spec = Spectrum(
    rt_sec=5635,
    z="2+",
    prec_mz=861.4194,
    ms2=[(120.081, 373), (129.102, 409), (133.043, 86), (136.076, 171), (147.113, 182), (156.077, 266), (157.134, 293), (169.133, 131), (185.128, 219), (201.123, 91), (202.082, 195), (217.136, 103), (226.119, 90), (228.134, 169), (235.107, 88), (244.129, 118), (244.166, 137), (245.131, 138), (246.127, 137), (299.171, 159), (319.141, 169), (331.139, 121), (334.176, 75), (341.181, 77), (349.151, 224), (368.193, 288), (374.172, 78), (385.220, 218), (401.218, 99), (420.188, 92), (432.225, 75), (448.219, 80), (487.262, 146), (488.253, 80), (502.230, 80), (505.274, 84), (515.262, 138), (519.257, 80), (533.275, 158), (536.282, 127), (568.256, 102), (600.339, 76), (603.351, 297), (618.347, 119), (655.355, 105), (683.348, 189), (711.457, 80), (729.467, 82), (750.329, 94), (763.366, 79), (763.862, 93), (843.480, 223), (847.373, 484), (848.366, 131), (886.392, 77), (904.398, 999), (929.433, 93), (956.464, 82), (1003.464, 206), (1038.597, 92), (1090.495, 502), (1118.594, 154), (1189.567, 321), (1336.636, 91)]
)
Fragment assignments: {"156.077": "y1", "319.141": "y2", "432.225": "y3", "750.329": "y6", "847.373": "y7", "904.398": "y8", "1003.464": "y9", "1090.495": "y10", "1336.636": "y12", "185.128": "b2", "299.171": "b3", "533.275": "b5", "1189.567": "b12", "886.392": "y8-H2O", "368.193": "b4-H2O", "515.262": "b5-H2O", "157.134": "a2", "505.274": "a5", "202.082": "int NS", "226.119": "int SVG-H2O", "228.134": "int IN", "235.107": "int SF", "244.129": "int SVG", "331.139": "int NSF-H2O", "334.176": "int SFV", "341.181": "int SVGP", "349.151": "int NSF", "448.219": "int NSFV", "120.081": "imm(F)", "133.043": "imm(C(cam))", "136.076": "imm(Y)"}
Possible sequences:
* AINSFVSVGPGC[+57.0215]TIYH	99%
Chemical formula: C77H116N20O23S
Mass error: -0.0 ppm
Cleavages seen: 13 of 15
Protein's organism: Nematostella vectensis
Cleavage: one end was not made by the enzyme

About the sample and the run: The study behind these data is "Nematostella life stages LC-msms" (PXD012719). Sample species: Nematostella vectensis. Digest: trypsin. MS/MS on Q Exactive, fragmentation by HCD.